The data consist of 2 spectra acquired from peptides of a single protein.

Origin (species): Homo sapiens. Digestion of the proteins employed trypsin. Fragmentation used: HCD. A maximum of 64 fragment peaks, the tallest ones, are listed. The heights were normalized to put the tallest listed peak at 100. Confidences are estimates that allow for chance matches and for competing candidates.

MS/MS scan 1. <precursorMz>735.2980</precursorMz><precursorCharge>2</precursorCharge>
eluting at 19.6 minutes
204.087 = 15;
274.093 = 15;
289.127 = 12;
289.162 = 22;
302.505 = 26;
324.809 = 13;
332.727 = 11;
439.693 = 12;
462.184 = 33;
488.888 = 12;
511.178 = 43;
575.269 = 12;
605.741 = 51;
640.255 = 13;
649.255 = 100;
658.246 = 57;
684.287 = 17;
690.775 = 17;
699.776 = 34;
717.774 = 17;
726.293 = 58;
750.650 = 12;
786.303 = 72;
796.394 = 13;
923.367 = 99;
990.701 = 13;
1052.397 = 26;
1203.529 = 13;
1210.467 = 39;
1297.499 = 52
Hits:
1. ATSGTEHQFC[+119.0041]GGR (prob. 90%)
Assignments:
204.087 = 15 (?);
274.093 = 15 (?);
289.127 = 12 (?);
289.162 = 22 (y3);
302.505 = 26 (?);
324.809 = 13 (?);
332.727 = 11 (?);
439.693 = 12 (?);
462.184 = 33 (y7 2+);
488.888 = 12 (?);
511.178 = 43 (y4);
575.269 = 12 (?);
605.741 = 51 (y10 2+);
640.255 = 13 (y11-H2O 2+);
649.255 = 100 (y11 2+);
658.246 = 57 (y5);
684.287 = 17 (b7);
690.775 = 17 (y12-H2O 2+);
699.776 = 34 (y12 2+);
717.774 = 17 (?);
726.293 = 58 (prec-H2O 2+);
750.650 = 12 (?);
786.303 = 72 (y6);
796.394 = 13 (?);
923.367 = 99 (y7);
990.701 = 13 (?);
1052.397 = 26 (y8);
1203.529 = 13 (?);
1210.467 = 39 (y10);
1297.499 = 52 (y11)

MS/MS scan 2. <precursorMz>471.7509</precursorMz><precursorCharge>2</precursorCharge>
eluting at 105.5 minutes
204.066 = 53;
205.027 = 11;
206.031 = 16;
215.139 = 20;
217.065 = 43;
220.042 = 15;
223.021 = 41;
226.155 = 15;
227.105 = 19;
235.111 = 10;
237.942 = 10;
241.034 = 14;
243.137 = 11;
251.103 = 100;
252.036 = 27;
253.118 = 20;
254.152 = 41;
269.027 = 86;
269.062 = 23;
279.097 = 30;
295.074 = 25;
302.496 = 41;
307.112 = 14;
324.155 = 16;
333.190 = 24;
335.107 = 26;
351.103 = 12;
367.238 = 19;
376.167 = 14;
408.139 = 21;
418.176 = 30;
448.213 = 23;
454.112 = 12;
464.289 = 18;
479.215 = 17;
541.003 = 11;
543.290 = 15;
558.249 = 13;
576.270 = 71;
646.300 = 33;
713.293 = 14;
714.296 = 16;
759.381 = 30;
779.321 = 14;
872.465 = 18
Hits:
1. GPVLPPESF (prob. 98%)
Assignments:
204.066 = 53 (?);
205.027 = 11 (?);
206.031 = 16 (?);
215.139 = 20 (?);
217.065 = 43 (?);
220.042 = 15 (?);
223.021 = 41 (?);
226.155 = 15 (a3);
227.105 = 19 (?);
235.111 = 10 (y2-H2O);
237.942 = 10 (?);
241.034 = 14 (?);
243.137 = 11 (?);
251.103 = 100 (?);
252.036 = 27 (?);
253.118 = 20 (y2);
254.152 = 41 (b3);
269.027 = 86 (?);
269.062 = 23 (?);
279.097 = 30 (?);
295.074 = 25 (?);
302.496 = 41 (?);
307.112 = 14 (?);
324.155 = 16 (?);
333.190 = 24 (?);
335.107 = 26 (?);
351.103 = 12 (?);
367.238 = 19 (b4);
376.167 = 14 (?);
408.139 = 21 (?);
418.176 = 30 (?);
448.213 = 23 (?);
454.112 = 12 (?);
464.289 = 18 (b5);
479.215 = 17 (y4);
541.003 = 11 (?);
543.290 = 15 (?);
558.249 = 13 (?);
576.270 = 71 (y5);
646.300 = 33 (?);
713.293 = 14 (?);
714.296 = 16 (?);
759.381 = 30 (?);
779.321 = 14 (?);
872.465 = 18 (?)

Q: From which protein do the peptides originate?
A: Procollagen C-endopeptidase enhancer 1 (PCOLCE, Q15113).

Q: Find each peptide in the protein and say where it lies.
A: ATSGTEHQFCGGR (150-162), GPVLPPESF (409-417).

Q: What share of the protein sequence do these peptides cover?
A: They cover 22 of 449 residues (5%).